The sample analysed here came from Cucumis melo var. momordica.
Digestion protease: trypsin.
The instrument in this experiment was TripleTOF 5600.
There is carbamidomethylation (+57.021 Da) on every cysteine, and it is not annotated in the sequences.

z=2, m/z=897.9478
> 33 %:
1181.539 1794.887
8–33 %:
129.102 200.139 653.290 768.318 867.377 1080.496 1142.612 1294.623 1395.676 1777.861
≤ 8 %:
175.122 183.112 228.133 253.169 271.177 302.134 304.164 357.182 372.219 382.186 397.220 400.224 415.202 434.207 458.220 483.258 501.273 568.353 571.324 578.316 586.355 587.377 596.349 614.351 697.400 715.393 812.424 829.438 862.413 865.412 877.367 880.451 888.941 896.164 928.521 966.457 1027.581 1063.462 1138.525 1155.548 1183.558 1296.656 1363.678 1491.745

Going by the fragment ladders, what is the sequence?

At charge 2+, a precursor m/z of 897.9478 gives a neutral mass of 1793.881 Da.

The y series goes from the C-terminus, and its starting value is water plus a proton (19.018):
y1 175.122: +156.104 = R
y2 304.164: +129.042 = E
y? 653.290: +349.126 = perhaps W + Y (order unknown)
y? 768.318: +115.028 = D
y? 867.377: +99.059 = V
y? 966.457: +99.080 = V
y? 1080.496: +114.039 = N
y? 1181.539: +101.043 = T
y? 1294.623: +113.084 = L/I
y? 1395.676: +101.053 = T
From the final y ion to the full peptide (MH+): 399.21 = a gap that this step does not resolve

The b ladder begins at 1.007 (a proton) and is read from the N-terminus:
b2 200.139: +199.132 = perhaps A + K (order unknown)
b3 271.177: +71.038 = A
b4 400.224: +129.047 = E
b5 501.273: +101.049 = T
b6 614.351: +113.078 = L/I
b7 715.393: +101.042 = T
b8 829.438: +114.045 = N
b9 928.521: +99.083 = V
b10 1027.581: +99.060 = V
b11 1142.612: +115.031 = D
b? 1491.745: +349.133 = perhaps W + Y (order unknown)
From the end of the b ladder to the whole peptide (MH+, less water): 285.13 = perhaps E + R, or V + W (order unknown)

Together the steps give {199.132}AETLTNVVD{349.133}ER, with each open stretch written as its mass. L stands for leucine or isoleucine, which have the same mass.

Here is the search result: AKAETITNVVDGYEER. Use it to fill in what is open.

AK accounts for the 199.132 gap (calc. 199.132).
GYE accounts for the 349.133 gap (calc. 349.127).
Total: 1793.880 Da calculated, 1793.881 Da from the precursor.

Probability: 0.99
Explained peaks:
175.122 → y1
183.112 → b2-NH3
200.139 → b2
253.169 → b3-H2O
271.177 → b3
302.134 → internal AET
304.164 → y2
400.224 → b4
483.258 → b5-H2O
501.273 → b5
586.355 → a6
596.349 → b6-H2O
614.351 → b6
653.290 → y5
697.400 → b7-H2O
715.393 → b7
768.318 → y6
812.424 → b8-NH3
829.438 → b8
862.413 → y15++
867.377 → y7
888.941 → precursor-H2O++
928.521 → b9
966.457 → y8
1027.581 → b10
1063.462 → y9-NH3
1080.496 → y9
1142.612 → b11
1181.539 → y10
1294.623 → y11
1395.676 → y12
1491.745 → b14
1794.887 → precursor